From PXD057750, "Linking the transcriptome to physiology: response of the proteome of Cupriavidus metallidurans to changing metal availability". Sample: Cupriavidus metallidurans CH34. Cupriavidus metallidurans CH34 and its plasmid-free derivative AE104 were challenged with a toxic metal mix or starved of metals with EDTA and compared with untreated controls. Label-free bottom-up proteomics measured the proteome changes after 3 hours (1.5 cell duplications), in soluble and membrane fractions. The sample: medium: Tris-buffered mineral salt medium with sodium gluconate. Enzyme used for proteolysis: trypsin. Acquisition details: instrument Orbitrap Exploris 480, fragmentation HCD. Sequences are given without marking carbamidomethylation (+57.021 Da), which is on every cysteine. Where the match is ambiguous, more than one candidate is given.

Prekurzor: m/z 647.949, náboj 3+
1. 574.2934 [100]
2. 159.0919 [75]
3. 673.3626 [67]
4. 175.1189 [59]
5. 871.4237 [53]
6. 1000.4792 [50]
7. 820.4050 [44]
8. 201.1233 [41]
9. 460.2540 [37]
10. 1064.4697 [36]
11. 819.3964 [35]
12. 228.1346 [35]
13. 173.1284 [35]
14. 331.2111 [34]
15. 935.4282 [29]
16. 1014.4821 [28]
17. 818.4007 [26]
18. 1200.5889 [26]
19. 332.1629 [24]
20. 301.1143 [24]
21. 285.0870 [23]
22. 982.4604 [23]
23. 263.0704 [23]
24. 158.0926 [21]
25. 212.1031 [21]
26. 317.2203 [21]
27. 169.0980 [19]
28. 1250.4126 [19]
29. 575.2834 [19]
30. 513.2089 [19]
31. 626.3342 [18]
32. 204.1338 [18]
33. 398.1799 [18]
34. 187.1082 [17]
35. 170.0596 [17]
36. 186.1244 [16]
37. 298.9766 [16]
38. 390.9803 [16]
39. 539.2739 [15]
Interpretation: WDGATM[+15.9949]SLEDM[+15.9949]VNEGVR (almost certain, 99%)
Modifications: oxidation on M6 and oxidation on M11
Formula: C79H124N22O31S2
Explained intensity: 59%
Cleavages seen: 8 of 16
Source protein: Fumarate hydratase class I (fumA, Q1LL24)
Taxon: Cupriavidus metallidurans
Neutral mass: 1940.825 Da
Order taken from the database: W1-L8, G15-V16
Marked peaks: 175.1189 -> y1, 331.2111 -> y3, 460.2540 -> y4, 574.2934 -> y5, 673.3626 -> y6, 820.4050 -> y7, 935.4282 -> y8, 1064.4697 -> y9, 158.0926 -> y1-NH3, 871.4237 -> y8-CH4SO, 1200.5889 -> y11-CH4SO, 513.2089 -> b5-H2O, 173.1284 -> internal SL-CO, 201.1233 -> internal SL, 263.0704 -> internal DM[+15.9949], 301.1143 -> internal NEG, 159.0919 -> imm W